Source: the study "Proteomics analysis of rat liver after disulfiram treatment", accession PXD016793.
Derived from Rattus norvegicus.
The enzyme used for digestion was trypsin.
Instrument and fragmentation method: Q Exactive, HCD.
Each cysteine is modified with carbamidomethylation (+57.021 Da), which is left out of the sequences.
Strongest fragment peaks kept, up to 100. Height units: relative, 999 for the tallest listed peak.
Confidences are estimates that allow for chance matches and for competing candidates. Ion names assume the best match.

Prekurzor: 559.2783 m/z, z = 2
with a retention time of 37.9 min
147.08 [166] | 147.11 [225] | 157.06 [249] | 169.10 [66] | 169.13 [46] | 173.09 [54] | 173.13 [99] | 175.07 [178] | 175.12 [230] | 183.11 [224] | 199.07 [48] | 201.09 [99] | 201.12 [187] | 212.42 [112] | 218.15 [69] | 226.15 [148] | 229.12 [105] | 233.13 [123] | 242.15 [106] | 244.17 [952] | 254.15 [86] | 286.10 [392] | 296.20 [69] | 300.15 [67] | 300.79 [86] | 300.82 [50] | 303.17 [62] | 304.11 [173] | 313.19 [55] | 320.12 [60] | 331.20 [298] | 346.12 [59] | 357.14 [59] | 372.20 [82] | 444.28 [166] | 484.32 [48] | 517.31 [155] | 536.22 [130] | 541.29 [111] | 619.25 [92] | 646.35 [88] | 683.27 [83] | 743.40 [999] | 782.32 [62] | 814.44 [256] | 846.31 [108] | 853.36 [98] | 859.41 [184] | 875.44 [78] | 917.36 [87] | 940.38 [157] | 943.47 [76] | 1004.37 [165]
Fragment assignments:
175.12: y1 +R
303.17: y2 +Q
517.31: y4 +TL
646.35: y5 +E
743.40: y6 +P
372.20: y6++
814.44: y7 +A
943.47: y8 +E
175.07: b2 +SS
304.11: b3 +E
157.06: b2-H2O
286.10: b3-H2O
357.14: b4-H2O
147.08: a2
Leading candidate: SSEAPETLQR
Reliability: confident, 99%
Alternatives: -
Formula: C45H76N14O19 | Monoisotopic mass: 1116.5411 Da | Precursor mass error: +0.8 ppm | Share of listed intensity explained: 38% | Cleavages seen: 7 of 9 | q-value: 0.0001 | Protein: Threonine--tRNA ligase, mitochondrial (Tars2, Q68FW7) | Location: 271-280 | Measured neutral mass: 1116.542 Da